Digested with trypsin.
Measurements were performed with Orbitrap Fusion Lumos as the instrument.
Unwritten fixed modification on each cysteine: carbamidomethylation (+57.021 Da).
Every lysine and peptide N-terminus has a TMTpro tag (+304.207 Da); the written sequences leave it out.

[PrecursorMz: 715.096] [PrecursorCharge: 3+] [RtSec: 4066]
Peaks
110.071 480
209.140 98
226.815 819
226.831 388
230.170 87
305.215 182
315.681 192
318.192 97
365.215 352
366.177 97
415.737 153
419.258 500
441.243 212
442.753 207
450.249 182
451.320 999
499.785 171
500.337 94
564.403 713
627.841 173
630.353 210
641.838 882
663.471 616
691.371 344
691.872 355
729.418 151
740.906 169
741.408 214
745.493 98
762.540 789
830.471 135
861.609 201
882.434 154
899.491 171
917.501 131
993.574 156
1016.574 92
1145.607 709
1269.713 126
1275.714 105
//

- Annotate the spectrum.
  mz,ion
110.071,imm(H)
305.215,whole tag
366.177,internal VEH
419.258,b1
451.320,y1
564.403,y2
630.353,b3
641.838,b9++
663.471,y3
691.371,b10++
691.872,b10++ 13C
729.418,b4
740.906,b11++
741.408,b11++ 13C
762.540,y4
830.471,b5
861.609,y5
899.491,b6-H2O
917.501,b6
1016.574,b7
1145.607,b8

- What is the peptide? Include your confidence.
    NPNVTSVEHVVVLK (0.99)

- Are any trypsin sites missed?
  No site was missed.

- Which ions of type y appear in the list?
  y1, y2, y3, y4 and y5.